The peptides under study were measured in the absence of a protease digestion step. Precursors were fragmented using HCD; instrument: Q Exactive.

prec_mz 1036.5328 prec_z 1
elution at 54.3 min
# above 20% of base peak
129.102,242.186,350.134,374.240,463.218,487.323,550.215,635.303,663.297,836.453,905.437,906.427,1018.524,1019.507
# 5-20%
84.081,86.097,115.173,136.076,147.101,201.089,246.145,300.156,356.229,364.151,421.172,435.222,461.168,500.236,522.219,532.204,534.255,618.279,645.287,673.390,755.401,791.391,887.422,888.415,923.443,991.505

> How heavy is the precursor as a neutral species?
From (m/z − 1.00728) × 1 we get 1035.526 Da.

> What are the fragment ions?
- y2, 246.145
- y3, 374.240
- y4, 487.323
- y6, 673.390
- y7, 836.453
- b2, 201.089
- b3, 364.151
- b4, 421.172
- b5, 550.215
- b6, 663.297
- b7, 791.391
- b8, 905.437
- y3-H2O, 356.229
- b5-H2O, 532.204
- b6-H2O, 645.287
- b8-H2O, 887.422
- b8-NH3, 888.415
- a5, 522.219
- a6, 635.303
- p-H2O, 1018.524
- p-NH3, 1019.507
- int. IK, 242.186
- int. GEI, 300.156
- int. EYG, 350.134
- int. YGEI, 463.218
- immonium K-NH3, 84.081
- immonium L/I, 86.097
- immonium Y, 136.076

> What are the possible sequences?
AEYGEIKNI
Probability correct: 0.99
Other candidates: none

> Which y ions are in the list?
y2, y3, y4, y6 and y7.

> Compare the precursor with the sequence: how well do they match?
The calculated m/z is 1036.5310, so the error is +1.8 ppm.

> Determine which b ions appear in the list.
b2, b3, b4, b5, b6, b7 and b8.

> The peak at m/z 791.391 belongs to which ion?
At m/z 791.391: b7, corresponding to the first 7 residues (AEYGEIK), charge 1+.